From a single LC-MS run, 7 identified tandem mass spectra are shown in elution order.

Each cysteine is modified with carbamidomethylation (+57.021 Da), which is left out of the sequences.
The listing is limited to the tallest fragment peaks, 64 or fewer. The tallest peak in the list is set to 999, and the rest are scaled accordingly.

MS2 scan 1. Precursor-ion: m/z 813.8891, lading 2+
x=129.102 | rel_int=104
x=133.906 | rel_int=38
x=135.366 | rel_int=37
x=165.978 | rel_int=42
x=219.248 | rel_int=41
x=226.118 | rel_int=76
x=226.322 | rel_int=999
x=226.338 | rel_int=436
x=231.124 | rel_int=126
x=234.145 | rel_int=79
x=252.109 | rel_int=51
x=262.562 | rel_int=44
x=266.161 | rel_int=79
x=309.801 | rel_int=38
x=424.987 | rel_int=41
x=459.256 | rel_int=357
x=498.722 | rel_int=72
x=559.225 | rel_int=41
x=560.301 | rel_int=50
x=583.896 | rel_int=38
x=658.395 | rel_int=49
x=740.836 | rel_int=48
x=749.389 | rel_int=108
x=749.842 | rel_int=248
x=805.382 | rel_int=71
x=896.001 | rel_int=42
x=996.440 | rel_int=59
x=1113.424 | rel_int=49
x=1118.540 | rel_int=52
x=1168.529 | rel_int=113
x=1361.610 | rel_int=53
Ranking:
#1 KHNETADEAATPQSK [99%]
Formula: C66H107N21O27 | Explained intensity: 38% | Taxon: Rattus norvegicus
Labelled peaks:
  234.15 y2
  459.26 y4
  560.30 y5
  1118.54 y11
  1361.61 y13
  749.84 y14^2
  266.16 b2
  996.44 b9
  498.72 b9^2
  1168.53 b11
  740.84 b14^2
  129.10 y1-18
  805.38 precursor-17^2

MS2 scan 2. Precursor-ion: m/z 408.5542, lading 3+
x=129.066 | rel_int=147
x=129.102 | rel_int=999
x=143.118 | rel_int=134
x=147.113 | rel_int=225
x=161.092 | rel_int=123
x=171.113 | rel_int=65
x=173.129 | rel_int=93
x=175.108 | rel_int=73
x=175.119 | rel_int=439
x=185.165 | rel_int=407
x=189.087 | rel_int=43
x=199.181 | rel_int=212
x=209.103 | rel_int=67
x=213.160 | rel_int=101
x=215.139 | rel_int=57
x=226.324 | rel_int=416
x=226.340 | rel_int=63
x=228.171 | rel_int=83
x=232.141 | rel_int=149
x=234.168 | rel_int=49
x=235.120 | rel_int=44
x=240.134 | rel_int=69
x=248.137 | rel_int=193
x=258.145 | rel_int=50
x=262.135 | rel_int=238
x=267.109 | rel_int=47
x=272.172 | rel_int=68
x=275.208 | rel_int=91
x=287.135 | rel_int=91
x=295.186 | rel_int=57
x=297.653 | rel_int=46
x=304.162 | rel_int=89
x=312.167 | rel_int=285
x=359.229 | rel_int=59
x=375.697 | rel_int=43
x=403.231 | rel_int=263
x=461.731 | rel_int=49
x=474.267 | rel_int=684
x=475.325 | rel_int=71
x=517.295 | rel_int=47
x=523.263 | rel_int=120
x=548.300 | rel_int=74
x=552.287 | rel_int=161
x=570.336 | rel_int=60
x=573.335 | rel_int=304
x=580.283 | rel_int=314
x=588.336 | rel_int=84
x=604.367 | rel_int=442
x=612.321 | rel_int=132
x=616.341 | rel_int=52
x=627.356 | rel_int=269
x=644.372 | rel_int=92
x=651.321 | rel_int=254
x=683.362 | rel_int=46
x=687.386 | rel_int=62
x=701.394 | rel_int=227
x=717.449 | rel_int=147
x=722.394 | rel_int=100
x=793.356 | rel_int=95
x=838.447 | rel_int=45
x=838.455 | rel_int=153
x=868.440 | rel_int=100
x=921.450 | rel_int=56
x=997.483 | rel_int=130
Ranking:
#1 GAKEHGAVAVER [99%]
Formula: C51H86N18O17 | Explained intensity: 37% | Taxon: Rattus norvegicus
Labelled peaks:
  175.12 y1
  304.16 y2
  403.23 y3
  474.27 y4
  573.34 y5
  644.37 y6
  701.39 y7
  838.46 y8
  548.30 y10^2
  129.07 b2
  523.26 b5
  262.14 b5^2
  580.28 b6
  651.32 b7
  375.70 b8^2
  287.14 y2-17
  240.13 b3-17
  552.29 a6

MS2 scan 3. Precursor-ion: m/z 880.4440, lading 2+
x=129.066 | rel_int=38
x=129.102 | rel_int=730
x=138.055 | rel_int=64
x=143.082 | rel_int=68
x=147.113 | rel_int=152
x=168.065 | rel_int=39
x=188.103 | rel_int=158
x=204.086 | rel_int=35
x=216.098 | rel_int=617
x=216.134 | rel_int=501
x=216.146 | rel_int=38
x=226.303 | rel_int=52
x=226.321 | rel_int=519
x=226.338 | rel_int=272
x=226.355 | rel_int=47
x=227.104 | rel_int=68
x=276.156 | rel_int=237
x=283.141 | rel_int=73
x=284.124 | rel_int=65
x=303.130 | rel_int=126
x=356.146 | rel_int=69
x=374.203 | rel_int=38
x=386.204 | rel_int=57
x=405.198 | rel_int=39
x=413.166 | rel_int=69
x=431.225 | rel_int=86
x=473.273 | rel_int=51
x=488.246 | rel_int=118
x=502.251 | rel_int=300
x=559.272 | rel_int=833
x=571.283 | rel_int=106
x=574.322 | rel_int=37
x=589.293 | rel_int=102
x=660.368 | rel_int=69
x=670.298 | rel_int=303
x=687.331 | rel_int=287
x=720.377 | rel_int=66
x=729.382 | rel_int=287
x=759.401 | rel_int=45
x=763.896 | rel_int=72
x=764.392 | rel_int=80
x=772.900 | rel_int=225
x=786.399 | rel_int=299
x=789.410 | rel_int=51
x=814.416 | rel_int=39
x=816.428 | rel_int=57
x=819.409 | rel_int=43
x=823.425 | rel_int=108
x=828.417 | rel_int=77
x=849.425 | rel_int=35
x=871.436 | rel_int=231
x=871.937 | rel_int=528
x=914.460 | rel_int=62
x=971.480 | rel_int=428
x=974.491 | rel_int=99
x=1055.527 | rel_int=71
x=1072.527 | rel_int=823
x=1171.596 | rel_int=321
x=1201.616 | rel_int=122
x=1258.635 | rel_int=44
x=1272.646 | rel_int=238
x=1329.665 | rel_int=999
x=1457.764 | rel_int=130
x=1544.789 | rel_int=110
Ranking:
#1 NTSKGTVTGQVQGPEEK [99%]
Formula: C72H122N22O29 | Explained intensity: 87% | Taxon: Rattus norvegicus
Labelled peaks:
  147.11 y1
  276.16 y2
  405.20 y3
  502.25 y4
  559.27 y5
  687.33 y6
  786.40 y7
  914.46 y8
  971.48 y9
  1072.53 y10
  1171.60 y11
  1272.65 y12
  1329.67 y13
  1457.76 y14
  729.38 y14^2
  1544.79 y15
  772.90 y15^2
  823.43 y16^2
  216.10 b2
  303.13 b3
  431.23 b4
  488.25 b5
  589.29 b6
  789.41 b8
  974.49 b10
  1201.62 b12
  1258.64 b13
  129.10 y1-18
  670.30 y6-17
  720.38 y14-18^2
  763.90 y15-18^2
  764.39 y15-17^2
  814.42 y16-18^2
  571.28 b6-18
  386.20 b8-18^2
  828.42 b9-18
  188.10 a2
  871.44 precursor-18^2
  871.94 precursor-17^2
  216.13 internal SK
  227.10 internal PE
  283.14 internal QGP
  284.12 internal GPE
  356.15 internal PEE
  374.20 internal TSKG
  413.17 internal GPEE

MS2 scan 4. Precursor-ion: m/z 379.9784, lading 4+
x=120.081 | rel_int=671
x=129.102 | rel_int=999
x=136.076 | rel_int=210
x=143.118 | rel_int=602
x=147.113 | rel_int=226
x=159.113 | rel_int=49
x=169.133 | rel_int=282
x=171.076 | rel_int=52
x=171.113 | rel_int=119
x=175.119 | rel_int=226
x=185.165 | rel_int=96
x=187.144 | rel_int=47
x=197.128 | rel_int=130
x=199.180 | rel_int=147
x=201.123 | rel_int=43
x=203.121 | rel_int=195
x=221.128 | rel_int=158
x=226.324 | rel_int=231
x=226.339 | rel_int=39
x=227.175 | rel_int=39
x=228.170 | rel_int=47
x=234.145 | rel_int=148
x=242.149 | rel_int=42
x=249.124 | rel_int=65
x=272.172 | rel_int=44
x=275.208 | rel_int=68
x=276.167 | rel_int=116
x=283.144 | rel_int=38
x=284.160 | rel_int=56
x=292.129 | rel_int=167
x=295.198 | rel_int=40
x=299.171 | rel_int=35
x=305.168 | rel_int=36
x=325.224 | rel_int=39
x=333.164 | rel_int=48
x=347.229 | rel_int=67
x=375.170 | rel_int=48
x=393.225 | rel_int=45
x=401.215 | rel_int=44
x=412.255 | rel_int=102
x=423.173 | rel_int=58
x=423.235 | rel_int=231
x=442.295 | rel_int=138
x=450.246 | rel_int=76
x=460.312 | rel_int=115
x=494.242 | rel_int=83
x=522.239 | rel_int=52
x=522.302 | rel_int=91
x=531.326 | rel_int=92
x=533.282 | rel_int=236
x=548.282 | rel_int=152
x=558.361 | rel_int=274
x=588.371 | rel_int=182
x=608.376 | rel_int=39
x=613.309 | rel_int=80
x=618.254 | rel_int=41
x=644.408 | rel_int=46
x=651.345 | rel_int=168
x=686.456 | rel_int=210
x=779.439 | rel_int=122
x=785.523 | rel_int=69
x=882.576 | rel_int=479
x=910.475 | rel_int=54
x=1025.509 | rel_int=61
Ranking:
#1 MVSGFIPVKPSVKK [99%]
Formula: C71H121N17O17S | Explained intensity: 42%
Labelled peaks:
  147.11 y1
  275.21 y2
  558.36 y5
  686.46 y6
  785.52 y7
  882.58 y8
  375.17 b4
  522.24 b5
  129.10 y1-18
  203.12 a2
  494.24 a5
  284.16 internal PSV
  292.13 internal SGF
  325.22 internal PVK
  412.26 internal VKPS
  608.38 internal PVKPSV
  120.08 immonium F

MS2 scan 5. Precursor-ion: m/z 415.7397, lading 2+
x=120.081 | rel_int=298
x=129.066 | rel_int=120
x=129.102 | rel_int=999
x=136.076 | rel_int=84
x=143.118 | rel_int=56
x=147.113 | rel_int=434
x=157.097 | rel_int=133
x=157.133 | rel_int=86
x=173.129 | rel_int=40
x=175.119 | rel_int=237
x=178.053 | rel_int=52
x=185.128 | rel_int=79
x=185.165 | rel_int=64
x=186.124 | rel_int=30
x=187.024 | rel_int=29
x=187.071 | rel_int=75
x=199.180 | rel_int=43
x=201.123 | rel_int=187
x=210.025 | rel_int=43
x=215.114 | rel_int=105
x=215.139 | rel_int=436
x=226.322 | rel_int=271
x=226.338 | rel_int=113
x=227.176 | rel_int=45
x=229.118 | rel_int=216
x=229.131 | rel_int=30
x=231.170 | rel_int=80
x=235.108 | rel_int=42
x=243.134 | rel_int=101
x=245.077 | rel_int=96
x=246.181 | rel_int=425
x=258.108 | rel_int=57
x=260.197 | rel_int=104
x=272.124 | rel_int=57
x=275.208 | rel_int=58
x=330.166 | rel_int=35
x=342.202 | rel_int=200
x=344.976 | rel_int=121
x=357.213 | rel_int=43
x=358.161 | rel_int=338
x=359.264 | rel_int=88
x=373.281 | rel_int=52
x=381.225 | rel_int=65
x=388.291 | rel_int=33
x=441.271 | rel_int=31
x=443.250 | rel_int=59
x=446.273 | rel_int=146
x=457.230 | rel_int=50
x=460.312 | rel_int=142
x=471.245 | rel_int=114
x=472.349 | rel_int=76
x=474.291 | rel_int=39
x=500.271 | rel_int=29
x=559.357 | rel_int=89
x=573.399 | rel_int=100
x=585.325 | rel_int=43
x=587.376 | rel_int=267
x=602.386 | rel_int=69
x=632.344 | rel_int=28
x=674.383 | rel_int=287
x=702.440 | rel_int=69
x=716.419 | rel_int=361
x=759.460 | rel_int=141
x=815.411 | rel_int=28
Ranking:
#1 GVDLSLAR [98%]
Formula: C35H63N11O12 | Explained intensity: 24% | Taxon: Rattus norvegicus
Labelled peaks:
  175.12 y1
  446.27 y4
  559.36 y5
  674.38 y6
  157.10 b2
  272.12 b3
  585.33 b6
  229.13 y2-17
  129.10 a2

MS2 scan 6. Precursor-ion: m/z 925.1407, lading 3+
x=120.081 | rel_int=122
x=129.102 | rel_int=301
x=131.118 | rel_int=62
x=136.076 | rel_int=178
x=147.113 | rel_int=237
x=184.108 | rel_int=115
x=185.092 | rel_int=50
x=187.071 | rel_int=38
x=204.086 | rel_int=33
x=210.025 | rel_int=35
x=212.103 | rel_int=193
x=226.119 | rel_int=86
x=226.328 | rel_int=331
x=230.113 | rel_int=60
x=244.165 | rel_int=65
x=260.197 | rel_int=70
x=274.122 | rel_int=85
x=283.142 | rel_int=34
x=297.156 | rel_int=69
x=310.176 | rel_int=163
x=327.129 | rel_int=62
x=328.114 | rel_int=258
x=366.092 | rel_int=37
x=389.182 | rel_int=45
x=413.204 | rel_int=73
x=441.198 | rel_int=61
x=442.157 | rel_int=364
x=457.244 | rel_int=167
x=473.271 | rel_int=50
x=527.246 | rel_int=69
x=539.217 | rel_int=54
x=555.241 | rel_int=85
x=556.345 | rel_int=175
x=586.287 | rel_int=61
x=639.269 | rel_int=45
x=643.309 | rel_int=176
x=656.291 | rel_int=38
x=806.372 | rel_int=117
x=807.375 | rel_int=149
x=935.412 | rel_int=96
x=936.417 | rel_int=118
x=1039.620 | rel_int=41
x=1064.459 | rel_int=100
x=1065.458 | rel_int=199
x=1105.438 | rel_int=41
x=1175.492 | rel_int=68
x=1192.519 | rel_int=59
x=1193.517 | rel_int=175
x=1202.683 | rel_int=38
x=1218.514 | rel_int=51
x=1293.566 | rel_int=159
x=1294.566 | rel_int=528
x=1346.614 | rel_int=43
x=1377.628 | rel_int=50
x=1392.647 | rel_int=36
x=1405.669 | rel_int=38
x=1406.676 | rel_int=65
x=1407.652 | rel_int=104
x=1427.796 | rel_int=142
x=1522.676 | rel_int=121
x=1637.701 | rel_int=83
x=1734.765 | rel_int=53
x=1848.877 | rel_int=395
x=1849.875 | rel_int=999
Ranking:
#1 LCYNSNHESLKPQYLEQLPAQLK [90%]
Formula: C123H193N33O38S | Explained intensity: 17% | Taxon: Rattus norvegicus
Labelled peaks:
  147.11 y1
  260.20 y2
  556.35 y5
  1039.62 y9
  1202.68 y10
  1427.80 y12
  274.12 b2
  1105.44 b9
  1218.51 b10
  1346.61 b11
  129.10 y1-18
  136.08 immonium Y
Apparently also in the isolation window: NPDDITQEEYGEFYK [z=2] - b2 212.10, y2 310.18, b3 327.13, b4 442.16, y3 457.24, b5 555.24, y4 586.29, y5 643.31, b6 656.29, y6 806.37, y7 935.41, y8 1064.46, y9 1192.52, y10 1293.57

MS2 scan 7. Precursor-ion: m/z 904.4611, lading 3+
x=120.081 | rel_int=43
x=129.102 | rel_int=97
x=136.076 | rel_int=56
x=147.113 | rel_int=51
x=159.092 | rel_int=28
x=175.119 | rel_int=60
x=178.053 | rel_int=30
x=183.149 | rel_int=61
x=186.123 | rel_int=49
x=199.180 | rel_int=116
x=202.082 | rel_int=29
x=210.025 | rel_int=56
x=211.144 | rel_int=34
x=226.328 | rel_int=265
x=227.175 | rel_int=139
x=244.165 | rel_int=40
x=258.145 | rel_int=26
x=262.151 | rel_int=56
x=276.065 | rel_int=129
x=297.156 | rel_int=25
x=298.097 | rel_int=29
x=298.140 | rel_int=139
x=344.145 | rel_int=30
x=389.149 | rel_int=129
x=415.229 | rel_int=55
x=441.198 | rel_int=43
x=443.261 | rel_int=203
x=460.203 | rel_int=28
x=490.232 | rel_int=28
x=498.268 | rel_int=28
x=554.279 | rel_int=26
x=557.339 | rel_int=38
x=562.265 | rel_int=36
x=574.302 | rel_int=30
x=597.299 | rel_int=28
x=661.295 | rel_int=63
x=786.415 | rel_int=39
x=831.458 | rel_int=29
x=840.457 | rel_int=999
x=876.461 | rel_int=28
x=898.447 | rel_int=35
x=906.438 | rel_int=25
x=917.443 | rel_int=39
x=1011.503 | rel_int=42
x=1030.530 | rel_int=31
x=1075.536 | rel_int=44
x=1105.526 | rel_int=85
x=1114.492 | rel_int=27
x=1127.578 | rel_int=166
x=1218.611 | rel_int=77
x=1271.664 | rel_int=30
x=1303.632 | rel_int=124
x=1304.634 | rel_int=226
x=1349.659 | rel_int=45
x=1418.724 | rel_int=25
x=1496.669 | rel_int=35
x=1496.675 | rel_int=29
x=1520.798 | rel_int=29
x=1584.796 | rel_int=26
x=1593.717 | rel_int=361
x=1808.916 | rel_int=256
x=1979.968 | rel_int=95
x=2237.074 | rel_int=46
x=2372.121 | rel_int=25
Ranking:
#1 LLIEM[Oxidation]EQRLEQGQPIDDLMPAQK [90%]
Formula: C116H195N31O39S2 | Explained intensity: 19% | Taxon: Rattus norvegicus
Labelled peaks:
  147.11 y1
  443.26 y4
  574.30 y5
  917.44 y8
  1030.53 y9
  1127.58 y10
  2372.12 y20
  227.18 b2
  1271.66 b10
  1584.80 b13
  129.10 y1-18
  258.15 y2-17
  1520.80 b13-64
  199.18 a2

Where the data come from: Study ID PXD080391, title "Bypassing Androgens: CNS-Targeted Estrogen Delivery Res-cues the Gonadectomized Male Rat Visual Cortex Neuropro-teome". Sample source (organism): Rattus norvegicus. Sample details: strain: Brown Norway; material: visual cortex. The proteins underwent trypsin digestion. Measured on Orbitrap Exploris 480.